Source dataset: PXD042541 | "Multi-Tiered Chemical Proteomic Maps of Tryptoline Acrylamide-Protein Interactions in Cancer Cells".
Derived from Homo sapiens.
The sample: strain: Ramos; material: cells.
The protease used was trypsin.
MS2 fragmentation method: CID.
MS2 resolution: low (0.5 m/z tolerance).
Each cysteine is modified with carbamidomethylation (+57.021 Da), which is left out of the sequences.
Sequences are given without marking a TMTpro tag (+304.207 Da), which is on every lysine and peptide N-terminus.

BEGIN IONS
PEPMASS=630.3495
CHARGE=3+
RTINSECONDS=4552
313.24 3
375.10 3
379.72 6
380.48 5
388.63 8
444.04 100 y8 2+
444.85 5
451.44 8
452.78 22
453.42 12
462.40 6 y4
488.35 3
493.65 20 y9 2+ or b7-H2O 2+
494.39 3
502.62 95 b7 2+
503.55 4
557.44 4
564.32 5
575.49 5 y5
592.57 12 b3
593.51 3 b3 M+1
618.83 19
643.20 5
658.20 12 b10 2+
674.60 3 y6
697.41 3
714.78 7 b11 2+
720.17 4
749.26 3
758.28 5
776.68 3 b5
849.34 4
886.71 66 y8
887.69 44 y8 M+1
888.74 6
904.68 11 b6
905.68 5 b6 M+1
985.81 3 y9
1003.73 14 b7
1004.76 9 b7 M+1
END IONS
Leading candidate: ATDPSQVPDVISSIR
Probability: 99%
Mods: only the fixed ones
Formula: C75[13C]7H138N20[15N]2O28
Mass error: +2.1 ppm
Explained intensity: 75%
Bond coverage: 7 of 14
Species: Homo sapiens
Neutral mass: 1888.027 Da
Stretches of unproven order: A1-D3, P4-S5, P8-D9, S12-R15